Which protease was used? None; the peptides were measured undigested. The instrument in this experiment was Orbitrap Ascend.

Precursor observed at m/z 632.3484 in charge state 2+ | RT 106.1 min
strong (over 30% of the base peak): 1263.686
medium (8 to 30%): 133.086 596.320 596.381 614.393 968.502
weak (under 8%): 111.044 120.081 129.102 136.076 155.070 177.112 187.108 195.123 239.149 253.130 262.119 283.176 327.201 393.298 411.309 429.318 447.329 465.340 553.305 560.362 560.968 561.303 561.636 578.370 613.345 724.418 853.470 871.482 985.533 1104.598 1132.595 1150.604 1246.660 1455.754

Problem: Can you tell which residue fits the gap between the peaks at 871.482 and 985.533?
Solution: The separation is 114.051, consistent with asparagine (N) at residue mass 114.043.

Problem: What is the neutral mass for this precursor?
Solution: Applying (m/z − 1.00728) × 2 yields 1262.682 Da.

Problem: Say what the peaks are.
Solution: 120.081 is imm. F; 136.076 is imm. Y; 596.320 is b4; 724.418 is b5; 853.470 is b6-18; 871.482 is b6; 968.502 is b7-17; 985.533 is b7; 1104.598 is a8; 1132.595 is b8; 1263.686 is prec

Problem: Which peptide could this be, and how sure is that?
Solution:
1. RYYLKFNFL, probability 0.99

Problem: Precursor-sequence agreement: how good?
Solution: The mass error is +0.8 ppm, as the calculated m/z is 632.3479.

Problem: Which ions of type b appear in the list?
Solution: b4, b5, b6, b7 and b8.

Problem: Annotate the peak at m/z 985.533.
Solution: The m/z 985.533 peak is b7, meaning the first 7 residues (RYYLKFN), charge 1+.